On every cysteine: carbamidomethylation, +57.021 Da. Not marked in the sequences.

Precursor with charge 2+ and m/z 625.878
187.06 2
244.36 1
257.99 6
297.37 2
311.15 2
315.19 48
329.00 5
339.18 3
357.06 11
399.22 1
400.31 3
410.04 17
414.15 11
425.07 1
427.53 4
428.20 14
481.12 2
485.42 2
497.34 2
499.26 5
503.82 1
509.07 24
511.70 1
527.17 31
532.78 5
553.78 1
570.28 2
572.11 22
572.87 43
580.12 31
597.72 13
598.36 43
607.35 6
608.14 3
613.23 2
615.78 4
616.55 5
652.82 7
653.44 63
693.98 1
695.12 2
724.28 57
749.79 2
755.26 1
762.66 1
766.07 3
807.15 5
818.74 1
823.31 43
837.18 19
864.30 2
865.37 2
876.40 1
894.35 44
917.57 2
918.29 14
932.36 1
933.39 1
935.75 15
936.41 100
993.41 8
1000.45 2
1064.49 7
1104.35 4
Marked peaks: 315.19 = y3 +PAK; 414.15 = y4 +V; 653.44 = y7 +PAA; 724.28 = y8 +A; 823.31 = y9 +V; 894.35 = y10 +A; 993.41 = y11 +V; 1064.49 = y12 +A; 532.78 = y12++; 187.06 = b2 +SV; 257.99 = b3 +A; 357.06 = b4 +V; 428.20 = b5 +A; 527.17 = b6 +V; 598.36 = b7 +A; 837.18 = b10 +PAA; 936.41 = b11 +V; 339.18 = b4-H2O; 410.04 = b5-H2O; 509.07 = b6-H2O; 580.12 = b7-H2O; 918.29 = b11-H2O; 329.00 = a4; 499.26 = a6
Rank 1: SVAVAVAPAAVPAK - 99%
Modifications: none | Share of listed intensity explained: 77% | Backbone bonds with an ion: 8 of 13 | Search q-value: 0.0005

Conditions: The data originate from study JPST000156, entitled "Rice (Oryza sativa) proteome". Sample organism: Oryza sativa. Conditions of this sample: material: undifferentiated cultured cells; extract: tryptic digest; fraction: SCX fraction 2. Proteolysis: trypsin. Spectra from LTQ Orbitrap. Fragment tolerance: 0.5 m/z.